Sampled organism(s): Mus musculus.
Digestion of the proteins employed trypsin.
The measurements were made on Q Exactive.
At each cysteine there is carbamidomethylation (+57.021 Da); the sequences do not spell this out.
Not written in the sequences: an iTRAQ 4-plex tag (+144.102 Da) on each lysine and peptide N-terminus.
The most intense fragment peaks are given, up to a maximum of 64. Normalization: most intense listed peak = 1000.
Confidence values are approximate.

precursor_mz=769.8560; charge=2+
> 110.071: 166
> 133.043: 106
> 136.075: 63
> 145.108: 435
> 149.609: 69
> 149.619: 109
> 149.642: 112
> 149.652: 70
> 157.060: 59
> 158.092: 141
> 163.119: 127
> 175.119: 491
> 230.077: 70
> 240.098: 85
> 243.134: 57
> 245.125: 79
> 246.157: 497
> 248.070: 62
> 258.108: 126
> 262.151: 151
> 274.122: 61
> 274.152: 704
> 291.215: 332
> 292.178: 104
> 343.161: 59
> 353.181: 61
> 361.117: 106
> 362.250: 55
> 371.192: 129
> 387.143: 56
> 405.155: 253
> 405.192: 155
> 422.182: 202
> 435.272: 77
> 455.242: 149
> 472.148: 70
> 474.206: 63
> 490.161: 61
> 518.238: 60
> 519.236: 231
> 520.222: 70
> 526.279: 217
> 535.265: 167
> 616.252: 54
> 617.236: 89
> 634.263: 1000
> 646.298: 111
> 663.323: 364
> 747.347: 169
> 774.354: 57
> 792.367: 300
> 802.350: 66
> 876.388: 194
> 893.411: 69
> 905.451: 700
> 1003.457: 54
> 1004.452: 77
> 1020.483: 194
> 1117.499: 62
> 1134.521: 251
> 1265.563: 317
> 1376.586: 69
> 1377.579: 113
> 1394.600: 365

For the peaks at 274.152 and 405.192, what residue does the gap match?
The distance between the peaks is 131.040, which fits the residue mass of methionine (M), 131.040.

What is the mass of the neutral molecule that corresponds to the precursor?
1537.697 Da, i.e. (m/z − 1.00728) × 2.

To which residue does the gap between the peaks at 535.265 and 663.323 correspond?
For a gap of 128.058, the match is glutamine (Q), with residue mass 128.059.

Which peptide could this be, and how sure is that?
  EMNDIEQICSR 0.99

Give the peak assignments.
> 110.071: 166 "?"
> 133.043: 106 "imm C(cam)"
> 136.075: 63 "?"
> 145.108: 435 "whole tag"
> 149.609: 69 "?"
> 149.619: 109 "?"
> 149.642: 112 "?"
> 149.652: 70 "?"
> 157.060: 59 "?"
> 158.092: 141 "y1-17"
> 163.119: 127 "?"
> 175.119: 491 "y1"
> 230.077: 70 "int. ND"
> 240.098: 85 "int. EQ-18"
> 243.134: 57 "int. IE"
> 245.125: 79 "y2-17"
> 246.157: 497 "a1"
> 248.070: 62 "int. CS"
> 258.108: 126 "int. EQ"
> 262.151: 151 "y2"
> 274.122: 61 "int. IC"
> 274.152: 704 "b1"
> 291.215: 332 "?"
> 292.178: 104 "?"
> 343.161: 59 "int. NDI"
> 353.181: 61 "int. IEQ-18"
> 361.117: 106 "int. MND"
> 362.250: 55 "?"
> 371.192: 129 "int. IEQ"
> 387.143: 56 "?"
> 405.155: 253 "y3-17"
> 405.192: 155 "b2"
> 422.182: 202 "y3"
> 435.272: 77 "?"
> 455.242: 149 "?"
> 472.148: 70 "?"
> 474.206: 63 "?"
> 490.161: 61 "?"
> 518.238: 60 "y4-17"
> 519.236: 231 "b3"
> 520.222: 70 "?"
> 526.279: 217 "?"
> 535.265: 167 "y4"
> 616.252: 54 "b4-18"
> 617.236: 89 "b4-17"
> 634.263: 1000 "b4"
> 646.298: 111 "y5-17"
> 663.323: 364 "y5"
> 747.347: 169 "b5"
> 774.354: 57 "y6-18"
> 792.367: 300 "y6"
> 802.350: 66 "?"
> 876.388: 194 "b6"
> 893.411: 69 "?"
> 905.451: 700 "y7"
> 1003.457: 54 "y8-17"
> 1004.452: 77 "b7"
> 1020.483: 194 "y8"
> 1117.499: 62 "y9-17"
> 1134.521: 251 "y9"
> 1265.563: 317 "y10"
> 1376.586: 69 "?"
> 1377.579: 113 "?"
> 1394.600: 365 "?"

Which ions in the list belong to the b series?
b1, b2, b3, b4, b5, b6 and b7.

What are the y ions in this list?
y1, y2, y3, y4, y5, y6, y7, y8, y9 and y10.

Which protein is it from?
Xaa-Pro aminopeptidase 3 (Xpnpep3, B7ZMP1), residues 494 to 504.